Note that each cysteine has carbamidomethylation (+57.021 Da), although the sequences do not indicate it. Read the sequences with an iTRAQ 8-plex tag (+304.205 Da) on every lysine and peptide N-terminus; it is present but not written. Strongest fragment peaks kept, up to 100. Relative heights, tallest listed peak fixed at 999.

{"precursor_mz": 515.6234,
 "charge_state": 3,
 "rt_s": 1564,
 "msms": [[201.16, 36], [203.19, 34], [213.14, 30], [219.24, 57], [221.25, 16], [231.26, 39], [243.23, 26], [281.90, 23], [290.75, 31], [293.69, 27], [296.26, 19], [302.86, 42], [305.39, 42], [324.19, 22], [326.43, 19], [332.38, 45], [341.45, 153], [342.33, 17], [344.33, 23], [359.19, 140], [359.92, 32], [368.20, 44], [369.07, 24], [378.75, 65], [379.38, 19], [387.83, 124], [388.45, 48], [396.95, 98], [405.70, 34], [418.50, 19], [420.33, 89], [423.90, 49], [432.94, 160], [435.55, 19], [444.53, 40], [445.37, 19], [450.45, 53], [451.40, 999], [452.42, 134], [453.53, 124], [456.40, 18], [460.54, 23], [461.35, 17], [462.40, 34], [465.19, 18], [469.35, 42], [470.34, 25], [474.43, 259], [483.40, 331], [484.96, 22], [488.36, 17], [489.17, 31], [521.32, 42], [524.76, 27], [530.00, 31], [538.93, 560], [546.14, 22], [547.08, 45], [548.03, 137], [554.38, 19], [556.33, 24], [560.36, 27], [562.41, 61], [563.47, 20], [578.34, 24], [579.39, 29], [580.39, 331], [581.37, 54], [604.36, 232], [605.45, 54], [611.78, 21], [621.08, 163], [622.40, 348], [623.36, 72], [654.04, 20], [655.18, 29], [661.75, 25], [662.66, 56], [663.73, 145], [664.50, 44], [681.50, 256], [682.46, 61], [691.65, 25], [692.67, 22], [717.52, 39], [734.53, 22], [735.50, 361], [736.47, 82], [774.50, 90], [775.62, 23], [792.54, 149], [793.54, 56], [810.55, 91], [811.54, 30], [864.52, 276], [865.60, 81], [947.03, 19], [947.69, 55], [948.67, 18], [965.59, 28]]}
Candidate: DTTLETEK - very strong
Mods: only the fixed ones; Formula: C52[13C]14H113N15[15N]2O24; Error: -4.6 ppm; Share of listed intensity explained: 69%; Cleavages seen: 7 of 7; Neutral mass: 1543.848 Da; Order not shown by the fragments: none
Fragment assignments: y_1 = 451.40; b_7-18(2+) = 538.93; b_4 = 735.50; b_3 = 622.40; b_6(2+) = 483.40; y_2 = 580.39; b_5 = 864.52; b_6-18(2+) = 474.43; y_3 = 681.50; b_3-18 = 604.36; b_5(2+) = 432.94; y_3(2+) = 341.45; y_4-18 = 792.54; b_4-18(2+) = 359.19; b_7(2+) = 548.03; y_1 M+1 = 452.42; y_4-18(2+) = 396.95; y_4 = 810.55; b_1 = 420.33; b_4 M+1 = 736.47; b_5 M+1 = 865.60; b_3 M+1 = 623.36; y_3 M+1 = 682.46; y_2-18 = 562.41; y_2 M+1 = 581.37; b_3-18 M+1 = 605.45; b_2 = 521.32; b_4-18 = 717.52; y_5(2+) = 462.40; y_4 M+1 = 811.54; b_6 = 965.59; y_2-18 M+1 = 563.47

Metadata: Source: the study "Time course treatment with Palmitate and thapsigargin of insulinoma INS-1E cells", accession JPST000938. Species: Rattus rattus. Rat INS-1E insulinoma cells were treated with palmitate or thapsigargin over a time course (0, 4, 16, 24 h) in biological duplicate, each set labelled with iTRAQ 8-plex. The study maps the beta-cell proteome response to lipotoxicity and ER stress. Experimental condition: material: INS-1E insulinoma cells; strain: INS-1E. Protease for the digest: trypsin. Mass spectrometer LTQ Orbitrap Velos, fragmentation CID. MS2 resolution: low (0.5 m/z tolerance).